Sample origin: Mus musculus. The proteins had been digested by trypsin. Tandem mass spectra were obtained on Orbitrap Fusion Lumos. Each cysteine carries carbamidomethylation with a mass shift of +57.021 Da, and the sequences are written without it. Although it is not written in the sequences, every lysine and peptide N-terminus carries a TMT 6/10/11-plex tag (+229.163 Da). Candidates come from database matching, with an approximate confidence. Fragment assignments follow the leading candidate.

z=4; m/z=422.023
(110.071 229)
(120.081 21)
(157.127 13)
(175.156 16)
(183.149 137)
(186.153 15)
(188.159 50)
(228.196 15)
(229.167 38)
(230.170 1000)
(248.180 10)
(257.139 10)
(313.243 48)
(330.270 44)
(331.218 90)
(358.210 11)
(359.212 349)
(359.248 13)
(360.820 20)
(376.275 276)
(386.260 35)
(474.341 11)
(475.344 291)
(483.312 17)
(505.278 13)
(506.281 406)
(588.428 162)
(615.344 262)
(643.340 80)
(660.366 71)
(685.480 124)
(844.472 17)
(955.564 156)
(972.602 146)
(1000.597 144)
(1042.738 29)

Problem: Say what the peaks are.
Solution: y1+ at 376.275, y2+ at 475.344, y3+ at 588.428, y4+ at 685.480, y5+ at 1042.738, b1+ at 359.212, b2+ at 506.281, b3+ at 643.340, b4+ at 1000.597, y1-NH3+ at 359.248, a1+ at 331.218, a3+ at 615.344, a4+ at 972.602, imm H at 110.071, imm F at 120.081, intact tag at 230.170

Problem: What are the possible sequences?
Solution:
1. EFHKPLVK (confident)

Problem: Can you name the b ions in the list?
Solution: b1, b2, b3 and b4.

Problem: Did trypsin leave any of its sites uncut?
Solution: No missed sites.